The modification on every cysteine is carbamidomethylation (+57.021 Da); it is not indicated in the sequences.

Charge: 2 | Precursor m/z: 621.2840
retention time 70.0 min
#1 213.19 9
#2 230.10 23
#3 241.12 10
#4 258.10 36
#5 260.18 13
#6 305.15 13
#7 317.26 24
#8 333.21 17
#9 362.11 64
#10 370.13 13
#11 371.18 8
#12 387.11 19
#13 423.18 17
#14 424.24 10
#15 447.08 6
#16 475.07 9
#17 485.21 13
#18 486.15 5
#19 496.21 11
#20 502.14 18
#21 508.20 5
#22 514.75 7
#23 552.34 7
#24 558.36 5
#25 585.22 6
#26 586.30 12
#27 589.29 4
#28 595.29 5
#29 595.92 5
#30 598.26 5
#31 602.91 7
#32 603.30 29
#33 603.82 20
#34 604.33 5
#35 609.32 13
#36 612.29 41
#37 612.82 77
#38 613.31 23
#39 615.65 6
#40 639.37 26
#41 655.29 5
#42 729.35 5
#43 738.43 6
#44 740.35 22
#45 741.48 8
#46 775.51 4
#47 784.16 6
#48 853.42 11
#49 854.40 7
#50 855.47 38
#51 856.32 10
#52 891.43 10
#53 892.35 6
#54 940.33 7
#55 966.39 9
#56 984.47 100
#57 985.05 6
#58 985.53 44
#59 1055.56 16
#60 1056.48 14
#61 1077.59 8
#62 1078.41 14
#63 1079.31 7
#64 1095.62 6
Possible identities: {"WAEDTSEYLK": 0.99}
Modified residues: none; Molecular formula: C56H80N12O20; Theoretical neutral mass: 1240.5612 Da; Error: -6.2 ppm; Intensity explained: 45%; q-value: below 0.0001
What each peak is:
#1 213.19 9 "none"
#2 230.10 23 "a_2"
#3 241.12 10 "none"
#4 258.10 36 "b_2"
#5 260.18 13 "y_2"
#6 305.15 13 "none"
#7 317.26 24 "none"
#8 333.21 17 "none"
#9 362.11 64 "none"
#10 370.13 13 "none"
#11 371.18 8 "none"
#12 387.11 19 "b_3"
#13 423.18 17 "y_3"
#14 424.24 10 "none"
#15 447.08 6 "none"
#16 475.07 9 "none"
#17 485.21 13 "none"
#18 486.15 5 "none"
#19 496.21 11 "none"
#20 502.14 18 "b_4"
#21 508.20 5 "none"
#22 514.75 7 "none"
#23 552.34 7 "y_4"
#24 558.36 5 "none"
#25 585.22 6 "b_5-H2O"
#26 586.30 12 "none"
#27 589.29 4 "none"
#28 595.29 5 "none"
#29 595.92 5 "none"
#30 598.26 5 "none"
#31 602.91 7 "none"
#32 603.30 29 "b_5"
#33 603.82 20 "none"
#34 604.33 5 "none"
#35 609.32 13 "none"
#36 612.29 41 "precursor-H2O++"
#37 612.82 77 "none"
#38 613.31 23 "none"
#39 615.65 6 "none"
#40 639.37 26 "y_5"
#41 655.29 5 "none"
#42 729.35 5 "none"
#43 738.43 6 "none"
#44 740.35 22 "y_6"
#45 741.48 8 "y_6 iso1"
#46 775.51 4 "none"
#47 784.16 6 "none"
#48 853.42 11 "none"
#49 854.40 7 "none"
#50 855.47 38 "y_7"
#51 856.32 10 "y_7 iso1"
#52 891.43 10 "none"
#53 892.35 6 "none"
#54 940.33 7 "none"
#55 966.39 9 "y_8-H2O"
#56 984.47 100 "y_8"
#57 985.05 6 "none"
#58 985.53 44 "none"
#59 1055.56 16 "y_9"
#60 1056.48 14 "none"
#61 1077.59 8 "b_9-H2O"
#62 1078.41 14 "none"
#63 1079.31 7 "none"
#64 1095.62 6 "b_9"

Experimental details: The sample was prepared from Prymnesium parvum. Recorded for this sample: strain: 12B1; material: lyophilized cell pellet; extract: tryptic peptides (urea/SDS lysate). The enzyme used for digestion was trypsin. How were the spectra acquired? On Orbitrap Fusion, using CID. The fragment scans are low resolution (about ±0.5 m/z).